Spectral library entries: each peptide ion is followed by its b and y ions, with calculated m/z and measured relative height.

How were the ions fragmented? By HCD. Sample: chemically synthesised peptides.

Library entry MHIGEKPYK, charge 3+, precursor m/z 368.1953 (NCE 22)
147.11 89 y1
204.12 154 y3^2
268.17 35 y4^2
269.11 450 b2
284.63 7 b5^2
310.18 71 y2
332.69 7 y5^2
348.68 24 b6^2
361.20 159 y6^2
382.19 129 b3
397.20 22 b7^2
407.23 453 y3
417.74 426 y7^2
439.21 59 b4
478.74 75 b8^2
486.27 999 y8^2
535.32 40 y4
568.25 166 b5
664.37 19 y5
696.35 30 b6
721.39 198 y6
834.47 33 y7

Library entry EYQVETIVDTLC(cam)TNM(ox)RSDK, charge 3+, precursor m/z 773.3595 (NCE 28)
147.11 200 y1
293.11 29 b2
421.17 140 b3
621.28 84 y10^2
678.80 159 y11^2
728.33 324 y12^2
766.35 23 y6
784.87 288 y13^2
835.40 540 y14^2
899.92 999 y15^2
949.45 664 y16^2
1013.48 244 y17^2
1140.51 21 y9
1241.56 58 y10
1356.59 30 y11
1455.66 21 y12

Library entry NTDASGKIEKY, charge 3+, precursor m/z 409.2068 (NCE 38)
182.08 999 y1
216.10 134 b2
276.66 37 y4^2
310.18 977 y2
331.12 53 b3
340.70 99 y5^2
369.21 349 y6^2
412.73 665 y7^2
439.22 387 y3
448.25 265 y8^2
505.76 64 y9^2
552.30 390 y4
680.40 88 y5
737.42 252 y6
824.45 254 y7
895.49 61 y8

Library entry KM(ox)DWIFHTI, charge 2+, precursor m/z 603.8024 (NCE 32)
132.10 206 y1
233.15 629 y2
276.14 161 b2
370.21 785 y3
487.73 585 b7^2
517.28 358 y4
538.26 491 b8^2
690.33 203 b5
837.40 999 b6

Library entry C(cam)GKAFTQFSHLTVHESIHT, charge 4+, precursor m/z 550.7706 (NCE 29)
120.07 150 y1
218.06 39 b2
257.12 237 y2
333.16 64 b6^2
346.15 39 b3
362.17 221 y6^2
391.87 43 y10^3
397.19 163 b7^2
417.19 66 b4
420.88 44 y11^3
457.24 208 y4
469.91 79 y12^3
512.59 34 y13^3
518.77 127 y9^2
538.93 266 b14^3
546.27 999 y14^3
564.26 137 b5
581.95 177 b15^3
582.77 111 b10^2
586.28 308 y5
587.30 326 y10^2
610.96 381 b16^3
630.82 412 y11^2
639.31 146 b11^2
661.67 42 y17^3
665.31 76 b6
689.83 164 b12^2
694.34 54 b18^3
704.35 476 y12^2
723.34 136 y6
739.37 204 b13^2
768.38 92 y13^2
793.37 288 b7
807.90 50 b14^2
923.46 157 y8
972.48 48 b17^2
1036.54 110 y9

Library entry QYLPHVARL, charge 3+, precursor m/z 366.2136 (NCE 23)
132.10 22 y1
292.13 6 b2
298.19 280 y5^2
346.71 999 y6^2
359.24 111 y3
403.26 221 y7^2
458.31 245 y4
484.79 36 y8^2
595.37 93 y5
692.42 84 y6

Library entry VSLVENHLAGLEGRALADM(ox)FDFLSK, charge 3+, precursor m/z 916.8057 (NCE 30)
147.11 488 y1
187.11 256 b2
234.14 999 y2
300.19 409 b3
347.23 341 y3
399.26 205 b4
482.27 127 b9^2
494.30 670 y4
609.32 159 y5
642.35 133 b6
738.40 206 b14^2
743.87 199 y13^2
779.40 303 b7
830.46 154 b16^2
892.49 313 b8
893.45 339 y16^2
903.43 179 y7
923.49 353 b18^2
928.96 550 y17^2
963.53 488 b9
985.51 315 y18^2
1054.04 364 y19^2
1111.06 550 y20^2
1128.06 399 b21^2
1175.58 470 y21^2
1201.59 194 b22^2
1202.58 355 y10
1262.67 195 b12